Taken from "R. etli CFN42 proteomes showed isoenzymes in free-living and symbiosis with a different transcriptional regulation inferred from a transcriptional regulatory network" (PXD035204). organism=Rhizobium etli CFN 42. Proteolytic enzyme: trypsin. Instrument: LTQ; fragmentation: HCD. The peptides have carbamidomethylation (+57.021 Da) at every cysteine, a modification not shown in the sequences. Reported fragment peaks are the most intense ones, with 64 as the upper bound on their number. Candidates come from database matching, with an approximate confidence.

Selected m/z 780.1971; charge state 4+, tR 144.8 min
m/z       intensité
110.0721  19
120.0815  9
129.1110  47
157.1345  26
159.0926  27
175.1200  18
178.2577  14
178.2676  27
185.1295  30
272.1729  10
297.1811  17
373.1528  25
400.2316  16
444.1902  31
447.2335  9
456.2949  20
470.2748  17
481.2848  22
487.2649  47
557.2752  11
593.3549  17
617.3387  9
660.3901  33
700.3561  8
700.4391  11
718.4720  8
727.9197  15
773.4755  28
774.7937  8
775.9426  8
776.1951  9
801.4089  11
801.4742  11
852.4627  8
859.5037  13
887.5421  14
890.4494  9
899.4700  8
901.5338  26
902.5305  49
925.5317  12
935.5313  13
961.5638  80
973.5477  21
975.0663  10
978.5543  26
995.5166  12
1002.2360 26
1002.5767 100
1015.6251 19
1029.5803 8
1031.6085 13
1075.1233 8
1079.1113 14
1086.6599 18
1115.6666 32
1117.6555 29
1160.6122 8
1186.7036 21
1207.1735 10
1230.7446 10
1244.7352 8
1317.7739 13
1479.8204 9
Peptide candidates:
- IAEEVNASTRPVVLIAHSLGVPSAIHAIPR (99%)
Chemical formula: C139H233N41O40; Source protein: Serine hydrolase family protein (NXC12_CH02322, A0AAN1BG57); Precursor neutral mass: 3116.759 Da; Residues whose order the peaks leave open: E4-V5, N6-L14, I15-A16, P22-I25, A27-I28
Explained peaks:
110.0721  imm. H
157.1345  a2
175.1200  y1
185.1295  b2
272.1729  y2
297.1811  y5^2+
456.2949  y4
481.2848  y9^2+
593.3549  y5
727.9197  y14^2+
775.9426  precursor-NH3^4+
776.1951  precursor-NH3^4+ iso1
859.5037  y25^3+
935.5313  y27^3+
961.5638  y9
978.5543  y28^3+
1002.2360  y29^3+
1029.5803  b20^2+
1079.1113  b21^2+
1117.6555  y11
1230.7446  y12
1317.7739  y13
1479.8204  b14